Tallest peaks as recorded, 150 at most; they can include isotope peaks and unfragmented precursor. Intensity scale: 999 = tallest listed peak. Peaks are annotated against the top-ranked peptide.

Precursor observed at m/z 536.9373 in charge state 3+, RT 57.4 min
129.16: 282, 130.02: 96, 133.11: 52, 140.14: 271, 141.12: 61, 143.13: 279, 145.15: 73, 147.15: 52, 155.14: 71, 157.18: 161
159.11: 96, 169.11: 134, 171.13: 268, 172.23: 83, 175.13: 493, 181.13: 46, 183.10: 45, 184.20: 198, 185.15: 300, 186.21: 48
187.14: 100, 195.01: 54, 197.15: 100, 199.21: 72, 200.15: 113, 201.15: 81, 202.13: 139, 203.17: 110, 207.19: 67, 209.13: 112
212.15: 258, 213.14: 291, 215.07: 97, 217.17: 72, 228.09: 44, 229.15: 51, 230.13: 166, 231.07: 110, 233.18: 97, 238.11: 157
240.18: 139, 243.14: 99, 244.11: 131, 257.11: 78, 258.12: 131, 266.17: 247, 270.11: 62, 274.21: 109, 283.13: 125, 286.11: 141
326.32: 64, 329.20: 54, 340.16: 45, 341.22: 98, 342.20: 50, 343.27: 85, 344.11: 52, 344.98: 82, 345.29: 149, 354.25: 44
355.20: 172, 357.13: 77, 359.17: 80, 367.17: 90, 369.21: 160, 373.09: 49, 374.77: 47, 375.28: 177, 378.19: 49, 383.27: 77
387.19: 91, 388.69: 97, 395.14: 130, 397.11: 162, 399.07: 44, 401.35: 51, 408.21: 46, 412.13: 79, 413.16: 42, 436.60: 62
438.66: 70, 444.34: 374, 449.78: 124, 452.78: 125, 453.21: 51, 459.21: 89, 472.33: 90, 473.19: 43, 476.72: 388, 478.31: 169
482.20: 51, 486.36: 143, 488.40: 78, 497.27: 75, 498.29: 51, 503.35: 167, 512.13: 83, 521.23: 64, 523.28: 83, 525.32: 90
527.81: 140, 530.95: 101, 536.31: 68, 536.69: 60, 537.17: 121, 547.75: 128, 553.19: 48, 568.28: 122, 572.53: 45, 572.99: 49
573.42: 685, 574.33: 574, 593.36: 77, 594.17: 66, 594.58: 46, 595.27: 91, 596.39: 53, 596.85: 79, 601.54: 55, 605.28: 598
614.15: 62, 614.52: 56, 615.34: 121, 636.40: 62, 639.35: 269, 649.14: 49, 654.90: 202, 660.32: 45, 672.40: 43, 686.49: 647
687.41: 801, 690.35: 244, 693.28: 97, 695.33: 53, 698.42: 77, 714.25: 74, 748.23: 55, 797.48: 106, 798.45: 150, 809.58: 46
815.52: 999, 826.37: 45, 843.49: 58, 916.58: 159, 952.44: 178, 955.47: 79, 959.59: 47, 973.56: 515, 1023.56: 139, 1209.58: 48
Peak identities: 157.18 is y1-H2O | 175.13 is y1 | 202.13 is a2 | 212.15 is b2-H2O | 213.14 is b2-NH3 | 230.13 is b2 | 283.13 is b3-H2O | 329.20 is b7^2+ | 375.28 is y3 | 408.21 is y7^2+ | 452.78 is b9-H2O^2+ | 476.72 is y8^2+ | 497.27 is b5-H2O | 503.35 is y4 | 547.75 is y10^2+ | 568.28 is b6-H2O | 574.33 is y5 | 605.28 is y11^2+ | 639.35 is b7-H2O | 654.90 is y12^2+ | 687.41 is y6 | 690.35 is y13^2+ | 798.45 is y7-NH3 | 815.52 is y7 | 952.44 is y8 | 1023.56 is y9 | 1209.58 is y11
Proposed sequence: QTAVDAAHQLAQAER
Reliability: 99%
Modified residues: none
Chemical formula: C66H109N23O24
Calculated mass: 1607.8016 Da
Precursor error: -7.1 ppm
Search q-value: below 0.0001
Precursor neutral mass: 1607.790 Da
Order not fixed by the main ion series: Q1-T2, A13-E14

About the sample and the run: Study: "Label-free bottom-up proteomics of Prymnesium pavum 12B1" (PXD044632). Material from Prymnesium parvum was analysed. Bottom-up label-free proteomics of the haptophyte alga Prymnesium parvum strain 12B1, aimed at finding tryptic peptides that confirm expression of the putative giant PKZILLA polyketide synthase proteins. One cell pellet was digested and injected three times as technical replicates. Recorded for this sample: strain: 12B1; material: lyophilized cell pellet; extract: tryptic peptides (urea/SDS lysate). Enzymatic digestion was performed using trypsin. Run on Orbitrap Fusion, fragmented with HCD. Low-resolution MS/MS; allow 0.5 m/z on fragment masses.